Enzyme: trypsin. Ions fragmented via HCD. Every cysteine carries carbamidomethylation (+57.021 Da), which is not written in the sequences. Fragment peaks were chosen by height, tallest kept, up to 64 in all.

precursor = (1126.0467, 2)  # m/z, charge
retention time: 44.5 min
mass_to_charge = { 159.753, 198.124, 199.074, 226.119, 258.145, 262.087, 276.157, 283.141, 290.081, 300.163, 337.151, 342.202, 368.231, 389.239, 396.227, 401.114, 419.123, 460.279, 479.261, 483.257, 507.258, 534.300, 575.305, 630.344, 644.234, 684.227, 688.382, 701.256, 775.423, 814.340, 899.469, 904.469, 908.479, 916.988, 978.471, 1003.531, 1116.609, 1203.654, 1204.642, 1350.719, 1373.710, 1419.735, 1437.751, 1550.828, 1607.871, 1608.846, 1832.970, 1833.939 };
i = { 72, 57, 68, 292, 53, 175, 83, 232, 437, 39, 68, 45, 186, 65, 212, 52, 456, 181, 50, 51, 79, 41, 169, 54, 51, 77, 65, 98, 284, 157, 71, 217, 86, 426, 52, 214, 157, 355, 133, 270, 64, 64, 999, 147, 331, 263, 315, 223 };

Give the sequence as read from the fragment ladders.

The precursor at m/z 1126.0467 with charge 2+ has a neutral mass of 2250.079 Da.

y series, C-terminal residue first, counted from water plus a proton (19.018):
y2 276.157: +257.139 = a mass that would fit E + K, or R + T
y3 389.239: +113.082 = L/I
y4 460.279: +71.040 = A
y5 575.305: +115.026 = D
y6 688.382: +113.077 = L/I
y7 775.423: +87.041 = S
y8 904.469: +129.046 = E
y9 1003.531: +99.062 = V
y10 1116.609: +113.078 = L/I
y11 1203.654: +87.045 = S
y12 1350.719: +147.065 = F
y13 1437.751: +87.032 = S
y14 1550.828: +113.077 = L/I
y ion 1832.970: +282.142 = residues left unassigned
From the end of the y ladder to the whole peptide (MH+): 418.12 = residues left unassigned

b ladder, read from the N-terminal end, beginning with a proton (1.007):
b2 290.081: +289.074 = a mass that would fit C(+57.02) + E
b3 419.123: +129.042 = E
b5 644.234: +225.111 = a mass that would fit P + Q
b6 701.256: +57.022 = G
b7 814.340: +113.084 = L/I

That gives [289.074]E[225.111]GLSFSLVESLDAL[257.139]; these steps do not settle the rest. L = Leu or Ile.

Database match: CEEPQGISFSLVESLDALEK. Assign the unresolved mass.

- C(+57.02)E: calculated 289.073, observed 289.074
- PQ: calculated 225.111, observed 225.111
- EK: calculated 257.138, observed 257.139
Peptide mass: 2250.073 Da (calculated).

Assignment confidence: 0.99
Assignments:
- internal PQ-CO, 198.124
- internal PQ, 226.119
- y2-H2O, 258.145
- a2, 262.087
- y2, 276.157
- internal PQG, 283.141
- b2, 290.081
- internal LVE, 342.202
- y3, 389.239
- internal PQGI, 396.227
- b3-H2O, 401.114
- b3, 419.123
- y4, 460.279
- internal PQGIS, 483.257
- y5, 575.305
- b5, 644.234
- b6-NH3, 684.227
- y6, 688.382
- b6, 701.256
- y7, 775.423
- b7, 814.340
- y8, 904.469
- y17-NH3++, 908.479
- y17++, 916.988
- y9, 1003.531
- y10, 1116.609
- y11, 1203.654
- y12, 1350.719
- y13-H2O, 1419.735
- y13, 1437.751
- y14, 1550.828
- y15, 1607.871
- y17, 1832.970